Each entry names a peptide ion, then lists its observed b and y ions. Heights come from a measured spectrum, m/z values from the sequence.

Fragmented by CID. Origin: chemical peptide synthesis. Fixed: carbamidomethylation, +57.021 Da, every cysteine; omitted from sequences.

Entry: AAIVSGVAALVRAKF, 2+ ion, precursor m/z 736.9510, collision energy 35
256.1656 = 4.10 = b3
294.1812 = 7.79 = y2
355.2340 = 4.94 = b4
365.2183 = 4.83 = y3
438.2767 = 3.02 = y8²⁺
442.2660 = 8.45 = b5
499.2875 = 10.37 = b6
516.3217 = 6.77 = y10²⁺
521.3195 = 14.79 = y4
559.8376 = 8.01 = y11²⁺
590.3641 = 32.93 = b13²⁺
598.3559 = 12.55 = b7
609.3719 = 14.72 = y12²⁺
620.3879 = 17.87 = y5
654.4115 = 100.00 = b14²⁺
665.9139 = 6.60 = y13²⁺
669.3930 = 15.44 = b8
701.4324 = 15.87 = y14²⁺
740.4301 = 3.59 = b9
804.5090 = 17.13 = y7
853.5142 = 12.37 = b10
875.5461 = 28.96 = y8
952.5826 = 3.58 = b11
974.6146 = 9.57 = y9
1031.6360 = 26.49 = y10
1108.6837 = 11.61 = b12
1118.6681 = 17.50 = y11
1179.7208 = 20.95 = b13
1217.7365 = 3.92 = y12
1307.8158 = 5.77 = b14
1330.8206 = 0.85 = y13

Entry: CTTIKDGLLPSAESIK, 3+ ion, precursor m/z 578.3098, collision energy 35
174.1181 = 0.04 = y3²⁺
260.1969 = 0.74 = y2
262.0856 = 1.93 = b2
274.1579 = 0.36 = y5²⁺
347.2289 = 1.13 = y3
360.1733 = 0.67 = b6²⁺
363.1333 = 0.72 = b3
366.2003 = 85.35 = y7²⁺
422.7424 = 7.69 = y8²⁺
445.2260 = 7.24 = b8²⁺
476.2173 = 3.41 = b4
476.2715 = 3.41 = y4
479.2844 = 4.45 = y9²⁺
501.7681 = 46.75 = b9²⁺
547.3086 = 4.79 = y5
550.2944 = 7.54 = b10²⁺
593.8105 = 0.66 = b11²⁺
604.3123 = 1.86 = b5
629.3561 = 2.46 = y12²⁺
634.3406 = 8.20 = y6
685.8981 = 3.58 = y13²⁺
693.8503 = 0.91 = b13²⁺
719.3392 = 1.48 = b6
731.3934 = 100.00 = y7
736.4219 = 12.49 = y14²⁺
737.3663 = 3.49 = b14²⁺
776.3607 = 0.89 = b7
793.9084 = 2.27 = b15²⁺
844.4775 = 3.52 = y8
889.4448 = 18.36 = b8
957.5615 = 0.68 = y9
1002.5289 = 26.61 = b9
1099.5817 = 0.09 = b10

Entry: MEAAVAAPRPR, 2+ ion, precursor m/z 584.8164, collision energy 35
175.1190 = 1.70 = y1
261.0904 = 12.94 = b2
272.1717 = 15.97 = y2
298.6850 = 2.11 = y5²⁺
332.1275 = 25.22 = b3
334.2036 = 7.40 = y6²⁺
383.7378 = 9.95 = y7²⁺
403.1646 = 15.84 = b4
419.2563 = 7.78 = y8²⁺
428.2728 = 1.52 = y3
449.2342 = 0.49 = b9²⁺
454.7749 = 100.00 = y9²⁺
502.2330 = 7.08 = b5
519.2961 = 9.46 = y10²⁺
525.3256 = 41.60 = y4
573.2701 = 7.59 = b6
596.3627 = 17.08 = y5
644.3073 = 3.45 = b7
667.3998 = 50.93 = y6
741.3600 = 0.66 = b8
766.4683 = 19.08 = y7
837.5054 = 6.85 = y8
897.4611 = 11.72 = b9
908.5425 = 6.11 = y9
994.5139 = 3.25 = b10
1037.5851 = 0.65 = y10

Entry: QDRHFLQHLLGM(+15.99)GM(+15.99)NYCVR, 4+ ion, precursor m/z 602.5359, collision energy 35
175.1190 = 4.53 = y1
217.6126 = 3.41 = y3²⁺
244.0928 = 3.64 = b2
269.1300 = 1.30 = b4²⁺
274.1874 = 11.30 = y2
299.1443 = 5.54 = y4²⁺
309.1595 = 0.25 = b7³⁺
342.6642 = 6.98 = b5²⁺
354.8458 = 1.58 = b8³⁺
356.1658 = 9.16 = y5²⁺
392.5405 = 1.70 = b9³⁺
399.2063 = 7.67 = b6²⁺
400.1939 = 2.67 = b3
429.6835 = 10.03 = y6²⁺
430.2352 = 8.51 = b10³⁺
434.2180 = 87.60 = y3
458.1942 = 12.87 = y7²⁺
463.2356 = 3.85 = b7²⁺
494.8932 = 3.27 = y12³⁺
498.2541 = 44.29 = b12³⁺
517.2613 = 1.63 = b13³⁺
531.7119 = 26.59 = y8²⁺
531.7650 = 26.59 = b8²⁺
537.2528 = 10.44 = b4
560.2227 = 29.52 = y9²⁺
566.2731 = 47.39 = b14³⁺
588.3071 = 32.18 = b9²⁺
597.2814 = 38.45 = y4
616.7646 = 4.42 = y10²⁺
624.2969 = 4.70 = y15³⁺
644.8491 = 28.71 = b10²⁺
658.6418 = 30.71 = b16³⁺
673.3067 = 29.22 = y11²⁺
673.3598 = 29.22 = b11²⁺
684.3212 = 4.58 = b5
711.3243 = 92.58 = y5
722.0169 = 75.98 = y17³⁺
746.8775 = 42.14 = b12²⁺
760.3592 = 3.41 = y18³⁺
775.3882 = 100.00 = b13²⁺
797.4053 = 8.33 = b6
805.8654 = 3.96 = y13²⁺
848.9059 = 10.89 = b14²⁺
858.3597 = 5.09 = y6
862.4075 = 3.44 = y14²⁺
905.9274 = 23.47 = b15²⁺
915.3812 = 8.99 = y7
925.4639 = 3.76 = b7
935.9417 = 0.56 = y15²⁺
987.4591 = 5.06 = b16²⁺
1004.4711 = 0.52 = y16²⁺
1062.4165 = 0.42 = y8
1062.5228 = 0.42 = b8
1067.4744 = 1.95 = b17²⁺
1117.0087 = 0.21 = b18²⁺
1119.4380 = 1.36 = y9
1175.6068 = 0.37 = b9
1232.5221 = 0.59 = y10
1288.6909 = 0.09 = b10
1549.7693 = 0.07 = b13

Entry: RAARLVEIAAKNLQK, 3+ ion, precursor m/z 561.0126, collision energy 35
194.6314 = 0.57 = y3²⁺
228.1455 = 5.30 = b2
275.1714 = 5.02 = y2
284.6875 = 2.08 = b5²⁺
299.1826 = 1.18 = b3
334.2217 = 3.00 = b6²⁺
351.2189 = 1.06 = y6²⁺
386.7374 = 1.48 = y7²⁺
388.2554 = 7.15 = y3
398.7430 = 30.79 = b7²⁺
443.2794 = 3.00 = y8²⁺
455.2837 = 19.64 = b4
455.2851 = 19.64 = b8²⁺
490.8036 = 27.32 = b9²⁺
502.2984 = 7.39 = y4
526.3222 = 52.10 = b10²⁺
568.3678 = 0.57 = b5
590.3697 = 53.91 = b11²⁺
630.3933 = 7.02 = y5
647.3911 = 42.87 = b12²⁺
667.4362 = 2.33 = b6
691.9276 = 1.96 = y12²⁺
701.4304 = 5.73 = y6
703.9332 = 48.34 = b13²⁺
727.4461 = 3.44 = y13²⁺
762.9647 = 5.65 = y14²⁺
767.9625 = 100.00 = b14²⁺
772.4676 = 5.00 = y7
796.4788 = 3.03 = b7
885.5516 = 7.63 = y8
909.5629 = 2.00 = b8
980.6000 = 0.62 = b9
1014.5942 = 1.29 = y9
1051.6371 = 0.80 = b10
1113.6626 = 0.50 = y10
1179.7321 = 0.06 = b11
1226.7467 = 0.57 = y11

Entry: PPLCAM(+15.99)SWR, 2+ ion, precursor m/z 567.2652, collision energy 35
175.1190 = 7.68 = y1
195.1128 = 2.30 = b2
298.1365 = 0.80 = y4²⁺
308.1969 = 7.18 = b3
361.1983 = 6.51 = y2
413.6704 = 6.52 = y6²⁺
448.2303 = 12.42 = y3
468.2275 = 5.79 = b4
470.2124 = 9.72 = y7²⁺
518.7388 = 100.00 = y8²⁺
539.2646 = 54.49 = b5
666.3028 = 11.66 = y5
773.3320 = 3.69 = b7
826.3334 = 23.41 = y6
939.4175 = 14.87 = y7
959.4114 = 5.15 = b8
1036.4703 = 17.00 = y8

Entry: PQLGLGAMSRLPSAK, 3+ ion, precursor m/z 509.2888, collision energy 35
147.1128 = 0.55 = y1
201.6210 = 0.20 = y4²⁺
218.1499 = 0.80 = y2
226.1186 = 26.07 = b2
258.1630 = 0.17 = y5²⁺
305.1819 = 0.29 = y3
339.2027 = 9.20 = b3
379.7296 = 0.90 = y7²⁺
396.2242 = 1.54 = b4
402.2347 = 4.88 = y4
445.2498 = 2.49 = y8²⁺
480.7684 = 4.02 = y9²⁺
515.3188 = 0.94 = y5
562.8159 = 1.16 = b11²⁺
565.8212 = 8.55 = y11²⁺
566.3297 = 8.55 = b6
594.3319 = 37.84 = y12²⁺
611.3423 = 0.52 = b12²⁺
637.3668 = 1.64 = b7
650.8739 = 100.00 = y13²⁺
654.8583 = 1.68 = b13²⁺
671.4199 = 1.04 = y6
690.3768 = 5.22 = b14²⁺
714.9032 = 34.94 = y14²⁺
758.4519 = 2.11 = y7
768.4073 = 0.17 = b8
855.4393 = 0.15 = b9
889.4924 = 2.20 = y8
960.5295 = 0.11 = y9
1011.5404 = 0.21 = b10
1017.5510 = 0.98 = y10
1124.6245 = 0.52 = b11
1130.6350 = 0.10 = y11
1187.6565 = 0.09 = y12
1300.7406 = 0.03 = y13